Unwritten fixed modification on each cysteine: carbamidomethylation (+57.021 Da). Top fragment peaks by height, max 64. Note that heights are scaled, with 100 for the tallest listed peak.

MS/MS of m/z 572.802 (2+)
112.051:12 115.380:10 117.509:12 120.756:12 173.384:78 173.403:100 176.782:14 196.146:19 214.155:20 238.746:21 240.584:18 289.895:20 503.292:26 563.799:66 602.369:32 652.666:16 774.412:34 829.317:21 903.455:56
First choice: QLEGDVATGVR [very likely, 90%]
Chemical formula: C47H81N15O18 | Calculated mass: 1143.5884 Da | Bonds covered: 4 of 10 | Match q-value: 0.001 | Protein: Chaperonin GroEL (groL2, A0A0D8FWT3) | Position in protein: 431-441 | Precursor neutral mass: 1143.589 Da | Order taken from the database: Q1-L2, G4-D5, A7-R11
Fragment matches: 563.799 parent-H2O^2 | 903.455 y(9) | 774.412 y(8) | 602.369 y(6) | 503.292 y(5) | 214.155 a(2)

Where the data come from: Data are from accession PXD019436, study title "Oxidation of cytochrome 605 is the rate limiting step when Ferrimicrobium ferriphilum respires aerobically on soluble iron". Taxonomy: Ferrimicrobium acidiphilum DSM 19497. Sample conditions: run type: fraction series; strain: DSM 19497; material: cells; fraction: basic reverse phase fraction 03. Cleaved with trypsin. Run on Orbitrap Fusion, fragmented with HCD.